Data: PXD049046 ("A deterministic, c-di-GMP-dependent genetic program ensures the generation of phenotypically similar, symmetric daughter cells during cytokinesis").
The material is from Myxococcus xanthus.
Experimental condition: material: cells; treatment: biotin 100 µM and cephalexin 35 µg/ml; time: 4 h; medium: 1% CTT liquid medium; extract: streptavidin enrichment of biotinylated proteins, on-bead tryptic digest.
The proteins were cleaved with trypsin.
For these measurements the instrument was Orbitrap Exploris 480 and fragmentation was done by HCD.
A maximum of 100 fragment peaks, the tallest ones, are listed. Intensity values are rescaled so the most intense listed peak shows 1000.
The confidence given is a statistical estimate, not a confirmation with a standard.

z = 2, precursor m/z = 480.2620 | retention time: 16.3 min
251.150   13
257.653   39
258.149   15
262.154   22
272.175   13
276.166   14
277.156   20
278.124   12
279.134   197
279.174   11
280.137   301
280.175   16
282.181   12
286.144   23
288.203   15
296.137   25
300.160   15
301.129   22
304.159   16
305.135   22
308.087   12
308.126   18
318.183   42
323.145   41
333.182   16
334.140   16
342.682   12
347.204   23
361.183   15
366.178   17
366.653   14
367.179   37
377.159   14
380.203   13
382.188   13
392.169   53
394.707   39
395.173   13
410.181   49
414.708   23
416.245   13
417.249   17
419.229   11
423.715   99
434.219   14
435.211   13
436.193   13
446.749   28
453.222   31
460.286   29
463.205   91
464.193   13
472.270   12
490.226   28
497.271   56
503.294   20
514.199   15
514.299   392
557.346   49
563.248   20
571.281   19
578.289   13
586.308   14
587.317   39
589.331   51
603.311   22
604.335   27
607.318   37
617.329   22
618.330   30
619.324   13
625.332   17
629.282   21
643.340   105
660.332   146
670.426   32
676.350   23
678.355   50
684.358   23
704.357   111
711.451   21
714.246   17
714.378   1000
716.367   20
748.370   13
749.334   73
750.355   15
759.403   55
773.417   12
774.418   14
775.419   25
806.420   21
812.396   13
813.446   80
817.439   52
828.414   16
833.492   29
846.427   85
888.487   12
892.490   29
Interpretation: LSVGIEDAR
Probability: 99%
Elemental formula: C40H70N12O15 | Calculated mass: 958.5084 Da | Error: +1.1 ppm | Intensity explained: 32% | Residues the ladder does not order: A8-R9
Labelled peaks:
b7 714.378
y6 660.332
y8^2 423.715
y8 846.427
y7 759.403
y4 490.226
y8-H2O^2 414.708
y5 603.311
y8-H2O 828.414
y3 361.183
y7^2 380.203
b3-H2O 282.181
Probable co-eluting peptide: FVAEPLER (2+), giving b3 318.183, y3 417.249, y4 514.299, y5 643.340, y7 813.446